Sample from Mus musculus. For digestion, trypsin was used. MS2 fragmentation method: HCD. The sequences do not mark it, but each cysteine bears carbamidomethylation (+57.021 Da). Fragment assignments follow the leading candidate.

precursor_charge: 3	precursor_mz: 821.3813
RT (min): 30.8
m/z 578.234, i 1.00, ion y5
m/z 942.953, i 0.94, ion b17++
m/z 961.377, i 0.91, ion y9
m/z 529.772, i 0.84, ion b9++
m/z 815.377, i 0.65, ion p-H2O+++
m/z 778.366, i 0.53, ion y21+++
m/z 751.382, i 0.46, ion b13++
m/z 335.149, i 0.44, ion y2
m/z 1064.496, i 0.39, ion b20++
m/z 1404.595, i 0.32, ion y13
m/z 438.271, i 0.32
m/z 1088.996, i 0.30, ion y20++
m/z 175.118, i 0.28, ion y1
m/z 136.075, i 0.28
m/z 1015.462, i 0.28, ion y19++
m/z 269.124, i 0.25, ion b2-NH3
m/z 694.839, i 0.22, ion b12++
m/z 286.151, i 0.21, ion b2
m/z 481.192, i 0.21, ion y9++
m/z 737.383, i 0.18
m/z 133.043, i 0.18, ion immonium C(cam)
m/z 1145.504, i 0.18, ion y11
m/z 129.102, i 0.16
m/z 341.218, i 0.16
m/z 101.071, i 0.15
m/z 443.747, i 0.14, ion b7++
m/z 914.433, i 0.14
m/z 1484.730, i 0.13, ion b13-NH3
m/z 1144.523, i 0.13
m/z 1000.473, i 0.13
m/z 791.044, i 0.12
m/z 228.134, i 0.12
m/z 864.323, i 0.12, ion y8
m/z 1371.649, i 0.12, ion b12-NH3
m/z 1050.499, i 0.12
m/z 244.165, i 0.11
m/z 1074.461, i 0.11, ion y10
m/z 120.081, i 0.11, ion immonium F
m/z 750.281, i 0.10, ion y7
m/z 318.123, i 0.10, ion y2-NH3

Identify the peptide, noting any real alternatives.
ERFPSLRGDCVALPNGDGGECR
Match confidence: near certain